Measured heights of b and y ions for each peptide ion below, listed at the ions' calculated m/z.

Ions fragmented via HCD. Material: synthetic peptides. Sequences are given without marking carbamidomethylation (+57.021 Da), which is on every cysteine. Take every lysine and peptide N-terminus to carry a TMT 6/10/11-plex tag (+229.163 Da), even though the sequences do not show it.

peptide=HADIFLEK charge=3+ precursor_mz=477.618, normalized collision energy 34
505.318 <100> <y2>
553.293 <83> <b3>
618.402 <56> <y3>
666.377 <56> <b4>
277.150 <55> <b3++>
376.276 <50> <y1>
333.692 <30> <b4++>
813.446 <27> <b5>
765.471 <12> <y4>
407.226 <9> <b5++>
367.229 <8> <b1>
438.266 <5> <b2>
309.705 <3> <y3++>
184.118 <1> <b1++>
219.637 <1> <b2++>
926.530 <1> <b6>

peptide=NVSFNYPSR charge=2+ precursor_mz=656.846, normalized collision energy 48
344.213 <100> <b1>
175.119 <64> <y1>
530.314 <64> <b3>
443.282 <47> <b2>
359.204 <31> <y3>
791.425 <28> <b5>
677.382 <20> <b4>
522.267 <12> <y4>
262.151 <5> <y2>
636.310 <5> <y5>
870.410 <4> <y7>
783.378 <3> <y6>
969.479 <2> <y8>
954.488 <1> <b6>
1138.573 <1> <b8>

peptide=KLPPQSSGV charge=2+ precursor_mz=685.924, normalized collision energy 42
587.428 <100> <b1>
511.842 <55> <b5++>
671.336 <53> <y7>
700.512 <35> <b2>
555.358 <21> <b6++>
175.108 <17> <y2>
574.283 <17> <y6>
118.086 <7> <y1>
627.385 <6> <b8++>
262.140 <5> <y3>
598.874 <5> <b7++>
447.812 <3> <b4++>
1022.676 <3> <b5>
349.172 <2> <y4>
477.230 <2> <y5>
784.420 <2> <y8>
797.565 <2> <b3>

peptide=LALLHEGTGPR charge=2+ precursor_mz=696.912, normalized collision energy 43
527.375 <100> <b3>
414.291 <97> <b2>
640.460 <89> <b4>
343.254 <76> <b1>
487.262 <66> <y5>
175.119 <37> <y1>
1050.569 <32> <y10>
753.364 <25> <y7>
866.448 <24> <y8>
389.263 <23> <b5++>
616.305 <15> <y6>
272.172 <14> <y2>
979.532 <14> <y9>
777.518 <12> <b5>
329.193 <11> <y3>
453.784 <11> <b6++>
430.241 <10> <y4>
906.561 <9> <b6>
482.295 <8> <b7++>

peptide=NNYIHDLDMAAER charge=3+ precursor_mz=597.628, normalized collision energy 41
458.256 <100> <b2>
621.319 <90> <b3>
577.276 <43> <y5>
734.403 <36> <b4>
175.119 <32> <y1>
805.387 <21> <y7>
920.414 <21> <y8>
692.303 <18> <y6>
493.748 <16> <b6++>
344.213 <15> <b1>
607.804 <15> <b8++>
1057.473 <9> <y9>
446.236 <8> <y4>
436.235 <6> <b5++>
375.199 <5> <y3>
529.240 <3> <y9++>
304.162 <2> <y2>